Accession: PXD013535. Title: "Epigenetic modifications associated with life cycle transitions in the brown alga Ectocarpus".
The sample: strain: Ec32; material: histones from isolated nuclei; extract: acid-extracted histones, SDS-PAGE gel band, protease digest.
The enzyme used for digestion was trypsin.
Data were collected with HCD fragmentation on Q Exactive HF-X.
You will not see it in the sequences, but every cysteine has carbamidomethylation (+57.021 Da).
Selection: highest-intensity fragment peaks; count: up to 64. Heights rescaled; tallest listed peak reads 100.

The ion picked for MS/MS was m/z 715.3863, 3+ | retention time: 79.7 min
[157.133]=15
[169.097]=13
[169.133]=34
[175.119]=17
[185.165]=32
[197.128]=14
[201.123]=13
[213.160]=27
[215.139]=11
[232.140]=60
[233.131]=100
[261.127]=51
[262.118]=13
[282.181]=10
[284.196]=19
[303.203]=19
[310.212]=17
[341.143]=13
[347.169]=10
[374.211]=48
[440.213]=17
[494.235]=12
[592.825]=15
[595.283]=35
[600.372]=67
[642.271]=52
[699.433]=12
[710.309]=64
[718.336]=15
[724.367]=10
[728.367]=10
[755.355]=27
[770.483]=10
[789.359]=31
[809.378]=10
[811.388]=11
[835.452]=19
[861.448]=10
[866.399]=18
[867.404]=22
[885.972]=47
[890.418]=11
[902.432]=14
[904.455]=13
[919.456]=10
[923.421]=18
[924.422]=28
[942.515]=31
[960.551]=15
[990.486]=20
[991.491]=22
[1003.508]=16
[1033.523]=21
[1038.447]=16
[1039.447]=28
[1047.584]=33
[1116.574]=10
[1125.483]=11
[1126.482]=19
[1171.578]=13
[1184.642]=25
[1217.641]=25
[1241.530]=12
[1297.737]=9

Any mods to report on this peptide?
Yes, modified as follows: oxidation on M1 and oxidation to kynurenine on W12.

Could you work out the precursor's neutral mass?
The m/z less the proton mass (1.00728), all multiplied by 3, is 2143.137 Da.

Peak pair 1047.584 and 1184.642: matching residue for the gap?
Here the gap is 137.058, a match for histidine (H) with its residue mass of 137.059.

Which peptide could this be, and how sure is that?
M(+15.99)LITSADVLHSW(+3.99)AVPSLGVK
Est. probability: 0.90
Not ruled out: -

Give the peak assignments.
a2	233.131
y6	600.372
b2	261.127
b3	374.211
y17^2	885.972
y10	1047.584
y18^2	942.515
y11	1184.642
y3	303.203
y16^2	835.452
b3-64	310.212
y11^2	592.825
y9	960.551
b2-64	197.128
y7	699.433
y8	770.483
y12	1297.737

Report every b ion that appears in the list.
b2 and b3.

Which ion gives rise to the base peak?
You are looking at a2 at m/z 233.131, which corresponds to the first 2 residues (ML), charge 1+, minus CO.

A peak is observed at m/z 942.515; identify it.
m/z 942.515 is identified as y18^2, representing the last 18 residues (ITSADVLHSWAVPSLGVK), charge 2+.

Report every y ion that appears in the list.
y3, y6, y7, y8, y9, y10, y11, y12, y16, y17 and y18.